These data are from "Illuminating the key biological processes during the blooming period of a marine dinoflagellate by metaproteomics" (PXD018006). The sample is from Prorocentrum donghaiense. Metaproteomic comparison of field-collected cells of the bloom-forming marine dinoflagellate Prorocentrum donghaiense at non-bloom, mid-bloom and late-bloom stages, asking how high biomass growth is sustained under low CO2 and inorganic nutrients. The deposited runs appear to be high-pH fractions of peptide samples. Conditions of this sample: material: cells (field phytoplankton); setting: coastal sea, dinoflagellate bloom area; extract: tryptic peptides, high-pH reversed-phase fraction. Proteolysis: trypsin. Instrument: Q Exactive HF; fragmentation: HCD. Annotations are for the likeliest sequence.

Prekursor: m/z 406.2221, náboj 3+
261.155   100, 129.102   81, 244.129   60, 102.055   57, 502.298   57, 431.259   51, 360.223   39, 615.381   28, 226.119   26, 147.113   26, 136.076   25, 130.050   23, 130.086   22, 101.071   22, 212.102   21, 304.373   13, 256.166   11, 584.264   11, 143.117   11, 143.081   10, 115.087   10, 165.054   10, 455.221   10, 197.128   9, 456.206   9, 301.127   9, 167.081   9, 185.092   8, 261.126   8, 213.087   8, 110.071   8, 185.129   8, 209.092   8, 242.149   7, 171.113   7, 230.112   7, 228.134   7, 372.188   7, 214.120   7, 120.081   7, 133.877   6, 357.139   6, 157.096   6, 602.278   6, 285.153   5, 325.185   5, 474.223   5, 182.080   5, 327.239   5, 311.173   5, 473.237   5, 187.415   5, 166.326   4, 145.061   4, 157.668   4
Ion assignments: 101.071 -> Imm-Q; 102.055 -> Imm-E; 115.087 -> AA-CO internal; 129.102 -> y1-H2O; 130.086 -> y1-NH3; 143.081 -> AA internal; 143.117 -> AV-CO internal; 145.061 -> b2; 147.113 -> y1; 157.096 -> GV internal; 171.113 -> AV internal; 185.129 -> LA internal; 212.102 -> QT-H2O internal; 214.120 -> VN internal; 226.119 -> b3-H2O; 228.134 -> VQ internal; 230.112 -> QT internal; 242.149 -> AAV internal; 244.129 -> b3; 256.166 -> LAA internal; 261.155 -> y2; 285.153 -> GVQ internal; 360.223 -> y3; 372.188 -> b4; 431.259 -> y4; 455.221 -> b5-H2O; 456.206 -> b5-NH3; 473.237 -> b5; 502.298 -> y5; 584.264 -> b6-H2O; 602.278 -> b6; 615.381 -> y6
Likeliest peptide: SGVQTELAAVNK
Probability correct: 99%
Competing matches: none found
Modifications: none | Formula: C51H89N15O19 | Calculated mass: 1215.6459 Da | Observed mass: 1215.644 Da